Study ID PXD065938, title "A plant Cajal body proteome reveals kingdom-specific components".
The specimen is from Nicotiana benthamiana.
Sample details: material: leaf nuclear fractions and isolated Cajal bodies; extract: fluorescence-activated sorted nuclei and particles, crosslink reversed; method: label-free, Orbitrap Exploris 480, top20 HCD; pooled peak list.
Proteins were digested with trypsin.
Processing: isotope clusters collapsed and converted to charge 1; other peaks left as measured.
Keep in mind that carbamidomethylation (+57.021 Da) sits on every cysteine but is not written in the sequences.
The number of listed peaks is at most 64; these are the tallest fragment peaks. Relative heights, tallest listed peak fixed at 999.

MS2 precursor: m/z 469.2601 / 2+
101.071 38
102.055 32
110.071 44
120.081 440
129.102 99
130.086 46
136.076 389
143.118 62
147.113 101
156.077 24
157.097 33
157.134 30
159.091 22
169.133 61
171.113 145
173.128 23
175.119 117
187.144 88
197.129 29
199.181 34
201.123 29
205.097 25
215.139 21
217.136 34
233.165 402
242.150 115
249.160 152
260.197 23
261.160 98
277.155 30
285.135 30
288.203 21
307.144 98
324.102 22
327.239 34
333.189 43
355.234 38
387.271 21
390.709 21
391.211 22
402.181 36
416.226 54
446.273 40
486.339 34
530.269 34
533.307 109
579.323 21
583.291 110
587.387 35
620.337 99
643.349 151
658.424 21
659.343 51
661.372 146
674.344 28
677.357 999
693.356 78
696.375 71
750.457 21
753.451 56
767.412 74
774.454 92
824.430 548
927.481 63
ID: LFGSSISAR [99%]
Chemical formula: C41H68N12O13 | Precursor mass error: +2.9 ppm | Bond coverage: 7 of 8 | Precursor neutral mass: 936.506 Da | Order taken from the database: S7-A8
Interpreted peaks: 120.081 = imm(F), 173.128 = internal SI-CO, 175.119 = y1+, 201.123 = internal SI, 205.097 = internal FG, 233.165 = a2+, 261.160 = b2+, 333.189 = y3+, 446.273 = y4+, 533.307 = y5+, 620.337 = y6+, 659.343 = y7-H2O+, 677.357 = y7+, 824.430 = y8+